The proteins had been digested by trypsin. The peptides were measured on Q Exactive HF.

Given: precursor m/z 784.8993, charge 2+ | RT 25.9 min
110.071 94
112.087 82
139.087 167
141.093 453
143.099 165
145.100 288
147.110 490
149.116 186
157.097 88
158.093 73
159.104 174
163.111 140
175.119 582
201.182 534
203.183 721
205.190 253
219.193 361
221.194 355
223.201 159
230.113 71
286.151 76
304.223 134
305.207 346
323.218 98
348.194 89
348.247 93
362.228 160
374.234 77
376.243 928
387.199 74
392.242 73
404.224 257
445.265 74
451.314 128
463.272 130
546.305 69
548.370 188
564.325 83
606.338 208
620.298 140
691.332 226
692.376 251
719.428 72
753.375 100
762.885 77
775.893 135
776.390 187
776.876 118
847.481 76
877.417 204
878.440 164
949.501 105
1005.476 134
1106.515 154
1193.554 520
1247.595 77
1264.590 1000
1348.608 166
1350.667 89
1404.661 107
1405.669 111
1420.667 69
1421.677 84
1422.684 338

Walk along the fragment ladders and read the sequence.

Charge 2+ and m/z 784.8993 put the neutral mass of the precursor at 1567.784 Da.

The y ladder begins at 19.018 (water plus a proton) and is read from the C-terminus:
y1 175.119: +156.101 = R
y3 404.224: +229.105 = a gap that could be Q + T
y5 620.298: +216.074 = a gap that could be D + T, or E + S
y6 691.332: +71.034 = A
y7 877.417: +186.085 = W
y8 1005.476: +128.059 = Q
y9 1106.515: +101.039 = T
y10 1193.554: +87.039 = S
Gap between the last y ion and the whole peptide (MH+): 375.24 = A with the terminal +304.21

With a proton (1.007) as the starting point, the b ladder from the N-terminus reads:
b1 376.243: +375.236 = A with the terminal +304.21
b3 564.325: +188.082 = a gap that could be S + T
b4 692.376: +128.051 = Q
b6 949.501: +257.125 = a gap that could be A + W

So far the sequence reads (+304.21)-ASTQWA[216.074][229.105]R, with masses in place of the unread parts.

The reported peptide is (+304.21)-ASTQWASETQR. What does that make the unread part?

SE weighs 216.075, for the gap of 216.074.
TQ weighs 229.106, for the gap of 229.105.
Peptide mass: 1567.790 Da (calculated).

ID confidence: confident
Annotated peaks: y1 = 175.119, y3 = 404.224, y5 = 620.298, y6 = 691.332, y7 = 877.417, y8 = 1005.476, y9 = 1106.515, y10 = 1193.554, b1 = 376.243, b3 = 564.325, b4 = 692.376, b6 = 949.501, y1-NH3 = 158.093, y2-NH3 = 286.151, y3-NH3 = 387.199, b2-H2O = 445.265, prec-H2O++ = 775.893, prec-NH3++ = 776.390, R-NH3 immonium = 112.087